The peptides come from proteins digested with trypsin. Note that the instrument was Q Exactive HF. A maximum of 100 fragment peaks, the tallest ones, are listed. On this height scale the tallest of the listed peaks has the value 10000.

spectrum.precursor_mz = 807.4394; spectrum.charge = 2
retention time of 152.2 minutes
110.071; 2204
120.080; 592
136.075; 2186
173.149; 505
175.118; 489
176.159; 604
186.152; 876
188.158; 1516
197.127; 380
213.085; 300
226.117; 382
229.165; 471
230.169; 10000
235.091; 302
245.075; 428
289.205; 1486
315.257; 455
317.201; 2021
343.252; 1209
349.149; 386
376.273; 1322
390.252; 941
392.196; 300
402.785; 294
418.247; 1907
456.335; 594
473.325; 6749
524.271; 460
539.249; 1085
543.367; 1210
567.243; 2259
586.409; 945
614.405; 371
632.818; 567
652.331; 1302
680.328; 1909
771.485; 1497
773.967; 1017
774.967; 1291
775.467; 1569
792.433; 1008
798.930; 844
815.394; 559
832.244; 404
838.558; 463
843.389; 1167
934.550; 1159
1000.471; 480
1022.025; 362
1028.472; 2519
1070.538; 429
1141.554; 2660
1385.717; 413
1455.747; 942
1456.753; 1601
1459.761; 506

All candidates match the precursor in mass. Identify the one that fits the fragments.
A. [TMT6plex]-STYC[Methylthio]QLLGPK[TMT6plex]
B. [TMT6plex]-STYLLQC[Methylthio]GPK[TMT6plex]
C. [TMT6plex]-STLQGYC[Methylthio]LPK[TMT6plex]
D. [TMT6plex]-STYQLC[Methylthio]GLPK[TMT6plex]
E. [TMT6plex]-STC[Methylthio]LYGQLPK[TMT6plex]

The peptide is [TMT6plex]-STC[Methylthio]LYGQLPK[TMT6plex] (E). A count of matched b and y ions gives 5 for A, 5 for B, 7 for C, 8 for D and 12 for E.

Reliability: 0.99
Interpreted peaks: 376.273 is y1 +K[TMT6plex], 473.325 is y2 +P, 586.409 is y3 +L, 771.485 is y5 +GQ, 934.550 is y6 +Y, 317.201 is b1 +[TMT6plex]-S, 418.247 is b2 +T, 567.243 is b3 +C[Methylthio], 680.328 is b4 +L, 843.389 is b5 +Y, 1028.472 is b7 +GQ, 1141.554 is b8 +L, 289.205 is a1, 390.252 is a2, 539.249 is a3, 652.331 is a4, 815.394 is a5, 1000.471 is a7, 798.930 is p-NH3(2+), 349.149 is int YGQ, 136.075 is immonium Y, 230.169 is intact tag